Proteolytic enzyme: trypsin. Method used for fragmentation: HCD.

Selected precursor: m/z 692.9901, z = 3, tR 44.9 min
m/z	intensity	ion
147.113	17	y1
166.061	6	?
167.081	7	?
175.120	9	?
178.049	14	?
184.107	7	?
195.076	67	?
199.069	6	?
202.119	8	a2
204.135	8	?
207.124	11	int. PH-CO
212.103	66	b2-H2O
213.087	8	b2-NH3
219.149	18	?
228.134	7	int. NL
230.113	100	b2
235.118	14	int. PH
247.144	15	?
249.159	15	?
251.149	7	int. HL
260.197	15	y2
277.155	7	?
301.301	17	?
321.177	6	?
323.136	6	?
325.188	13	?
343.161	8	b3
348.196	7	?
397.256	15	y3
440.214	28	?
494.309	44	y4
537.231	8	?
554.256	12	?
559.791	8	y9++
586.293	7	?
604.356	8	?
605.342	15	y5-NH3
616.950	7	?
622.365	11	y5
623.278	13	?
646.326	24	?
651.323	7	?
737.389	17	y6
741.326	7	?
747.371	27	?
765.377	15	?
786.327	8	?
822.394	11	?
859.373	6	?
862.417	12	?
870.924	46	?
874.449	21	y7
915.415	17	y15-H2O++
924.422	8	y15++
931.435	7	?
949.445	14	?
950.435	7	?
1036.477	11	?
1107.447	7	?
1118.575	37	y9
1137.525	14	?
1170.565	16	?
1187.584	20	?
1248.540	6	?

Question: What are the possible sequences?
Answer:
1) TQP[Oxidation]NLDNC[Carbamidomethyl]PFHDQPHLK, 90%

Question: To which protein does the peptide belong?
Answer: Cystatin-C (CST3, P01034), residues 102 to 118.